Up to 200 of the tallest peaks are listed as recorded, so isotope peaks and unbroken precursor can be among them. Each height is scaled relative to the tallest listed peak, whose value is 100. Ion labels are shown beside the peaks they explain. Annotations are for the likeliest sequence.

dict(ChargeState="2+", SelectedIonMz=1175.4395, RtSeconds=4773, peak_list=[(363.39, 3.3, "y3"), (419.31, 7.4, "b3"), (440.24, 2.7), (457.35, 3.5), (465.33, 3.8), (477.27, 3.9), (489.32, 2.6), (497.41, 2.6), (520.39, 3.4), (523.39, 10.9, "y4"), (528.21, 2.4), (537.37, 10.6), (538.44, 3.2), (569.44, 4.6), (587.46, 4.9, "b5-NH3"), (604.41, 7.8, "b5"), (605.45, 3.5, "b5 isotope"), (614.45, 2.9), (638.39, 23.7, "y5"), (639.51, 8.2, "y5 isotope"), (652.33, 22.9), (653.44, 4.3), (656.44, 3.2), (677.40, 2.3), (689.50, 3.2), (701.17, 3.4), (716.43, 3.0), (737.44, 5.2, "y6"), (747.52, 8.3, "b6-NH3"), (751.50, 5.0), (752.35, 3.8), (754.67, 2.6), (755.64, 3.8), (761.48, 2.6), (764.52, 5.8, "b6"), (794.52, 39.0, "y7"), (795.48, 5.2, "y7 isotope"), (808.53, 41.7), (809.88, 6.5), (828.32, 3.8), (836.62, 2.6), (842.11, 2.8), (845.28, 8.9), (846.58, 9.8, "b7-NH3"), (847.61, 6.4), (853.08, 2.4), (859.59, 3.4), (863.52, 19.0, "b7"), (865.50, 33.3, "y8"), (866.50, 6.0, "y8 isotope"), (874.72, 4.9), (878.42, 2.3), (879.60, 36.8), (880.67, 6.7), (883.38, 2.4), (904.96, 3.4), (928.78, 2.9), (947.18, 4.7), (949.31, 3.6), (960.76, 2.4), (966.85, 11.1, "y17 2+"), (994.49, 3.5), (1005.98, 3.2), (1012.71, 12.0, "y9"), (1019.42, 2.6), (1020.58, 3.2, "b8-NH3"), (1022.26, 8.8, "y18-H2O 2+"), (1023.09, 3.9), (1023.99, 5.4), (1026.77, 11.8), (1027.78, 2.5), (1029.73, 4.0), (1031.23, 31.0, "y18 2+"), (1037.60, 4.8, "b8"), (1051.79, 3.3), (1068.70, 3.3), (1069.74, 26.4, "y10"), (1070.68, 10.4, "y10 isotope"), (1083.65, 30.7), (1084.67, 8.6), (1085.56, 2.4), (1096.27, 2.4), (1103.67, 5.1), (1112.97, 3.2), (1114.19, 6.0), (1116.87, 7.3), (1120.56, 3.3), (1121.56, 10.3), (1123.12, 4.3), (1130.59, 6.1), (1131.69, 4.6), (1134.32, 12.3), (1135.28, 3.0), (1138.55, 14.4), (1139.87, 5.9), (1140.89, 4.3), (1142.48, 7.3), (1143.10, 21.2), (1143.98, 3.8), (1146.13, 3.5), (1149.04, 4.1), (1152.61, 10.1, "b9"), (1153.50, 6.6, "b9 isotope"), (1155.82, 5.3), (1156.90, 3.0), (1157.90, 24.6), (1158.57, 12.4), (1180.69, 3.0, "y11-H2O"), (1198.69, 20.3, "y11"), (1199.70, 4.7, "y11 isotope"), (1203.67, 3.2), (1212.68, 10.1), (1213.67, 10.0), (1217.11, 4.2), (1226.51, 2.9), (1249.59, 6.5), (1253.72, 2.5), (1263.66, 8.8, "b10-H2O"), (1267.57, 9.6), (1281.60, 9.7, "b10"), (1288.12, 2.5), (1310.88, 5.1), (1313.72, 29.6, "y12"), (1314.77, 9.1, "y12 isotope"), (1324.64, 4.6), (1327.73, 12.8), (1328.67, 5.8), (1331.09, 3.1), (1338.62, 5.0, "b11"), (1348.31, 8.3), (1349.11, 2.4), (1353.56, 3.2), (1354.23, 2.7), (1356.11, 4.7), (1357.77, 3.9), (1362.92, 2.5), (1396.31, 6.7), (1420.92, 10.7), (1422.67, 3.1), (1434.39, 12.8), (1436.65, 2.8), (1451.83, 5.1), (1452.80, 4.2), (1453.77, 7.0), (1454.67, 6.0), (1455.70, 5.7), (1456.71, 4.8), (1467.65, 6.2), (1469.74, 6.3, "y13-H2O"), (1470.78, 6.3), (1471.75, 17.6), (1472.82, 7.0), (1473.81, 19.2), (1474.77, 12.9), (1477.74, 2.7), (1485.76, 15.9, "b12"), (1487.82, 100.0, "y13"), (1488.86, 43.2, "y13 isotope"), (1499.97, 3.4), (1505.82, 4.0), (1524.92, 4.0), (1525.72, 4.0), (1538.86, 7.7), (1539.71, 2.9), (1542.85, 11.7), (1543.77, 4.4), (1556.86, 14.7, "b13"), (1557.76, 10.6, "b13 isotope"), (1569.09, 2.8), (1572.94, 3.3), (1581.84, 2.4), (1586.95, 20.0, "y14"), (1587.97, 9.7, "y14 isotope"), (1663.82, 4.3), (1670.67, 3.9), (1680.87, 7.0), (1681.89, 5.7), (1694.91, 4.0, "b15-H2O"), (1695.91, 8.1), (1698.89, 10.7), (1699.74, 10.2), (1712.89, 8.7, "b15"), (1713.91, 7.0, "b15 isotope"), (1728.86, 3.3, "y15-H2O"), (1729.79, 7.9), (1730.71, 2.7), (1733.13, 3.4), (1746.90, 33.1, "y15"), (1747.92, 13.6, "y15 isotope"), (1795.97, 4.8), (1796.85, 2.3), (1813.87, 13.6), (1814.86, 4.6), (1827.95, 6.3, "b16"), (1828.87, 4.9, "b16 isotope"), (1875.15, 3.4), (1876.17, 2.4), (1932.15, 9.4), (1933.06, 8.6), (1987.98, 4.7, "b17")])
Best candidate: C[Carbamidomethyl]EEGQC[Carbamidomethyl]VC[Propionamide]DEGFAGVDC[Carbamidomethyl]SEK
Probability correct: 90%
Calculated monoisotopic mass: 2348.8654 Da
Mass error: -0.4 ppm
Explained intensity: 44%
Cleavages seen: 15 of 19
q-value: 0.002
Species: Homo sapiens
Measured neutral mass: 2348.864 Da

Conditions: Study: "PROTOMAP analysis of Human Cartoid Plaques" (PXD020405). Sample source (organism): Homo sapiens. Recorded for this sample: material: carotid atherosclerotic plaque tissue; clinical group: carotid atherosclerosis; method: SDS-PAGE in-gel tryptic digest, label-free LC-MS/MS; fraction: gel band 1. The sample was digested using trypsin. The peptide ions were fragmented by CID. Fragment tolerance: 0.5 m/z.